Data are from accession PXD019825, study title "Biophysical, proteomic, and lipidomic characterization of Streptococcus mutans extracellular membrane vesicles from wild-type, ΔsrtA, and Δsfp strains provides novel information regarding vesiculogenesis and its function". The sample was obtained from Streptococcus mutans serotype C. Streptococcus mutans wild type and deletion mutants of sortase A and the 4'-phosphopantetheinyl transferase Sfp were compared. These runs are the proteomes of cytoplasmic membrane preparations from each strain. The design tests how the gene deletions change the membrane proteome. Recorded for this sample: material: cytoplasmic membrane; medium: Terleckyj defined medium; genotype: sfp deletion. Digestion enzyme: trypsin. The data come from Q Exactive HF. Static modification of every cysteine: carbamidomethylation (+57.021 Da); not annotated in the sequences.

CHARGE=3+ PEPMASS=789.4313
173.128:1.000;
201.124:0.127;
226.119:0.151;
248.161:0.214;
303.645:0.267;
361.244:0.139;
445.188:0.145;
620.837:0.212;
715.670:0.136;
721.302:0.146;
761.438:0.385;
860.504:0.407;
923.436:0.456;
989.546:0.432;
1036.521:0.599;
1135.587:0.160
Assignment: SIDELHDLLVNKEVSALELTK (0.99)
Mods: none; Molecular formula: C104H176N26O36; Theoretical neutral mass: 2365.2741 Da; Precursor mass error: -0.8 ppm; Explained intensity: 82%; Measured neutral mass: 2365.272 Da; Residues whose order the peaks leave open: S1-I2, D3-E4, L5-L8, N11-K12, S15-E18, T20-K21
Ions assigned:
173.128: a2+
201.124: b2+
248.161: y2+
361.244: y3+
445.188: b4+
761.438: y7+
860.504: y8+
923.436: b8+
989.546: y9+
1036.521: b9+
1135.587: b10+